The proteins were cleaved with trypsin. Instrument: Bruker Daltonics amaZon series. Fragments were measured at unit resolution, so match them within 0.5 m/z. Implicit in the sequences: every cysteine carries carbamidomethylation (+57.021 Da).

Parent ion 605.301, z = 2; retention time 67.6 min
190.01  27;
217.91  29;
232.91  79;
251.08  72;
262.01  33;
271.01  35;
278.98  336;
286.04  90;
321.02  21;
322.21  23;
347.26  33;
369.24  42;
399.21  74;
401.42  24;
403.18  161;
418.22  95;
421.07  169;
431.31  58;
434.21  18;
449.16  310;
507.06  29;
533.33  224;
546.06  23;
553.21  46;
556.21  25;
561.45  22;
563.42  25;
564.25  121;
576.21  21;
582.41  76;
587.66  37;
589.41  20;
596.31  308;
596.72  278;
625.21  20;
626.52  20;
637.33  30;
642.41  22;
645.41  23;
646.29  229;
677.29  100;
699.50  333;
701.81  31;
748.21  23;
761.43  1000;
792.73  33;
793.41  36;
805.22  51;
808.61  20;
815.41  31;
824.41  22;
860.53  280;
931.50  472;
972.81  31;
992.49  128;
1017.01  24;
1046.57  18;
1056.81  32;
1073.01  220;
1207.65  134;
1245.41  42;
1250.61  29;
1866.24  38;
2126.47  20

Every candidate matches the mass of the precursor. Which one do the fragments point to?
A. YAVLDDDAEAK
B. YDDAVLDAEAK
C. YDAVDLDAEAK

The answer is C, YDAVDLDAEAK.

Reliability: 99%
Matched peaks:
- y(3), 347.26
- y(4), 418.22
- y(5), 533.33
- y(6), 646.29
- y(7), 761.43
- y(8), 860.53
- y(9), 931.50
- b(2), 278.98
- b(4), 449.16
- b(5), 564.25
- b(6), 677.29
- b(9), 992.49
- y(4)-NH3, 401.42
- b(4)-H2O, 431.31
- b(5)-H2O, 546.06
- a(2), 251.08
- a(3), 322.21
- a(4), 421.07
- precursor-H2O²⁺, 596.31